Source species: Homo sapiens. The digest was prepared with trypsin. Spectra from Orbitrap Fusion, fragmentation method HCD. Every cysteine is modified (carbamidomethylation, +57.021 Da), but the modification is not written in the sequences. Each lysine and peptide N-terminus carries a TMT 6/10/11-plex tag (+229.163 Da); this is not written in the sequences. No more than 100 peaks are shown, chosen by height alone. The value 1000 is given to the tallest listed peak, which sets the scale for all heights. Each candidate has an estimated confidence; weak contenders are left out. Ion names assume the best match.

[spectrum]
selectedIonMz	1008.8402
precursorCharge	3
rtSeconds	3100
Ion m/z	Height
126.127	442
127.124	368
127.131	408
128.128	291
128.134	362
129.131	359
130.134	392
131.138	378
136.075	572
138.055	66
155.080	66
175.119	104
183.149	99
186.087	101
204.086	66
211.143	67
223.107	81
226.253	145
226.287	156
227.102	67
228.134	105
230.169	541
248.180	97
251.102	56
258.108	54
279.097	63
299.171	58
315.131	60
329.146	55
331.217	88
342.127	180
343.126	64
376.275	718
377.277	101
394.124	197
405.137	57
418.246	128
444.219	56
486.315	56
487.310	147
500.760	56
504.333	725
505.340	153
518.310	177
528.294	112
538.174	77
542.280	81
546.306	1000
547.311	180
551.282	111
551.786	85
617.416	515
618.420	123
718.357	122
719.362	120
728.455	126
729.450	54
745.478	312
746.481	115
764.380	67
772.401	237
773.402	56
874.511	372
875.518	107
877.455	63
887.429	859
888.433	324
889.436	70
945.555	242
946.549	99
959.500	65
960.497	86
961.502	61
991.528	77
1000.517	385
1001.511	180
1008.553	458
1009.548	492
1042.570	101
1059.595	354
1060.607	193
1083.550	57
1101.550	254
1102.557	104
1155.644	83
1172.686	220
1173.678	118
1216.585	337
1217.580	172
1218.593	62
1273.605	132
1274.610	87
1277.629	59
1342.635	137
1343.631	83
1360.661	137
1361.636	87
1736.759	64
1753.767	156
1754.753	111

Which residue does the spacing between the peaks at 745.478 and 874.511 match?
Delta = 129.033; match: glutamate (E) (residue mass 129.043).

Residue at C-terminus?
That is lysine (K).

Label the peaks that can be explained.
- 376.275: y1 +K
- 504.333: y2 +Q
- 617.416: y3 +L
- 745.478: y4 +Q
- 874.511: y5 +E
- 945.555: y6 +A
- 1059.595: y7 +N
- 1172.686: y8 +L
- 331.217: b1 +T
- 418.246: b2 +S
- 546.306: b3 +Q
- 772.401: b5 +PE
- 887.429: b6 +D
- 1000.517: b7 +L
- 1101.550: b8 +T
- 1216.585: b9 +D
- 1273.605: b10 +G
- 1753.767: b14
- 487.310: y2-NH3
- 728.455: y4-NH3
- 1042.570: y7-NH3
- 1155.644: y8-NH3
- 528.294: b3-H2O
- 1083.550: b8-H2O
- 1342.635: b11-H2O
- 518.310: a3
- 186.087: NA internal
- 223.107: SY-CO internal
- 227.102: PE internal
- 228.134: LN internal
- 251.102: SY internal
- 258.108: EQ internal
- 279.097: YD internal
- 299.171: LNA internal
- 315.131: NAE internal
- 329.146: AEQ internal
- 342.127: PED internal
- 394.124: YDD internal
- 136.075: Y immonium
- 230.169: whole tag
- 126.127: reporter ion
- 127.124: reporter ion
- 127.131: reporter ion
- 128.128: reporter ion
- 128.134: reporter ion
- 129.131: reporter ion
- 130.134: reporter ion
- 131.138: reporter ion
- 377.277: y1 isotope
- 505.340: y2 isotope
- 547.311: b3 isotope
- 618.420: y3 isotope
- 746.481: y4 isotope
- 773.402: b5 isotope
- 875.518: y5 isotope
- 888.433: b6 isotope
- 889.436: b6 2nd isotope
- 1001.511: b7 isotope
- 1060.607: y7 isotope
- 1102.557: b8 isotope
- 1217.580: b9 isotope
- 1218.593: b9 2nd isotope
- 1274.610: b10 isotope
- 1343.631: b11-H2O isotope

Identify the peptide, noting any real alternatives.
TSQPEDLTDGSYDDVLNAEQLQK
Conf.: 0.99

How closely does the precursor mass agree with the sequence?
Error +0.4 ppm vs. calculated m/z 1008.8398.